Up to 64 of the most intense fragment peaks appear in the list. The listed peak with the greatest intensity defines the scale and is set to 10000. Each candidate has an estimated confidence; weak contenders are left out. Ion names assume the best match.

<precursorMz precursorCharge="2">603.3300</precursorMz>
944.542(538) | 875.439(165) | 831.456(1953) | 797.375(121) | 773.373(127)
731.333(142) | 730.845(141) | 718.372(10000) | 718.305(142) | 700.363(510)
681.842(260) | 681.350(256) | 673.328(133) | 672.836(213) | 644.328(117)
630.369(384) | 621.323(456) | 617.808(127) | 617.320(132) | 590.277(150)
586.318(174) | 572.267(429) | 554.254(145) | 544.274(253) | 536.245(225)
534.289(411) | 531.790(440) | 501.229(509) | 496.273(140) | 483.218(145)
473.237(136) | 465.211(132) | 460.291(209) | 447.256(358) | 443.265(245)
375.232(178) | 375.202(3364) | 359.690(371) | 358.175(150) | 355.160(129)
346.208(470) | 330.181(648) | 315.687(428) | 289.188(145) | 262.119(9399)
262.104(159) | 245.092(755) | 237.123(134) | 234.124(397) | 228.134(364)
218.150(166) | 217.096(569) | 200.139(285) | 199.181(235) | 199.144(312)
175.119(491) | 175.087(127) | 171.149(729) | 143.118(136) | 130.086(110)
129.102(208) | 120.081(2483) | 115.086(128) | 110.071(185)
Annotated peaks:
218.150 → y2 +AK
289.188 → y3 +A
346.208 → y4 +G
447.256 → y5 +T
534.289 → y6 +S
621.323 → y7 +S
718.372 → y8 +P
359.690 → y8++
831.456 → y9 +I
944.542 → y10 +I
262.119 → b2 +FN
375.202 → b3 +I
129.102 → y1-H2O
130.086 → y1-NH3
200.139 → y2-H2O
700.363 → y8-H2O
245.092 → b2-NH3
358.175 → b3-NH3
234.124 → a2
228.134 → internal NI
501.229 → internal PSSTGA
120.081 → Imm-F
Proposed sequence: FNIIPSSTGAAK, probability 0.99
Mods: none | Formula: C54H88N14O17 | Mass error: +0.2 ppm | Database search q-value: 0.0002 | Peptide ends: one end was not made by the enzyme

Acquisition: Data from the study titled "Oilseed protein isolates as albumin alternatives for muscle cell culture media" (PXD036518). Sample details: organism: Glycine max; material: soybean protein isolate; extract: alkaline extraction, acid precipitation, soluble at pH 7.2, ultrafiltration 3 kDa. The digesting enzyme was trypsin. Measured on Orbitrap Exploris 480 (HCD).